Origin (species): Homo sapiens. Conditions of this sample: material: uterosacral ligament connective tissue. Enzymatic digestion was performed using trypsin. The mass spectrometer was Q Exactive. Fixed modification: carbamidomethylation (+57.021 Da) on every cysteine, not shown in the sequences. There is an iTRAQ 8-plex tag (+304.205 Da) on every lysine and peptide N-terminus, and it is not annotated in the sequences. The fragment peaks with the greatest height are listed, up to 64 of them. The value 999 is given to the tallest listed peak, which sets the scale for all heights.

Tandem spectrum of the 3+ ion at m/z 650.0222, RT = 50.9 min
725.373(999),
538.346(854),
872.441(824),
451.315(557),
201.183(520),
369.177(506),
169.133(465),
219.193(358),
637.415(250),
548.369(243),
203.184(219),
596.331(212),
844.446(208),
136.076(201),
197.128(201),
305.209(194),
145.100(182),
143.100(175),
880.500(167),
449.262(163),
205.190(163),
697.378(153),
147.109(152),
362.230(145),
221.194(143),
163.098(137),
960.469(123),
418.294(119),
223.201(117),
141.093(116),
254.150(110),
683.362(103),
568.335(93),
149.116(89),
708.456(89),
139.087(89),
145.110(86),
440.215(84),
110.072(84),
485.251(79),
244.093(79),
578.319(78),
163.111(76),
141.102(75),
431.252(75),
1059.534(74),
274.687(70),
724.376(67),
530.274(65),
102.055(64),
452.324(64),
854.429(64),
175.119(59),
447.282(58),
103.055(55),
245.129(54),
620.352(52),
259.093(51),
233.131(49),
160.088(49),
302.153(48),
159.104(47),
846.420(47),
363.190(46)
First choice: GSFEFPVGDAVSK (99%)
Molecular formula: C75[13C]14H138N20[15N]2O26; Theoretical neutral mass: 1947.0563 Da; Matched intensity: 60%; Backbone bonds with an ion: 10 of 12; Stretches of unproven order: P6-V7, G8-D9
Fragment annotation: {"102.055": "imm E", "169.133": "PV-CO internal", "197.128": "PV internal", "244.093": "GDA internal", "245.129": "FP internal", "254.150": "PVG internal", "305.209": "intact tag", "362.230": "b1", "369.177": "PVGD internal", "431.252": "b2-H2O", "440.215": "PVGDA internal", "449.262": "b2", "451.315": "y1", "538.346": "y2", "568.335": "a3", "578.319": "b3-H2O", "596.331": "b3", "637.415": "y3", "697.378": "a4", "708.456": "y4", "725.373": "b4", "844.446": "a5", "854.429": "b5-H2O", "872.441": "b5", "880.500": "y6"}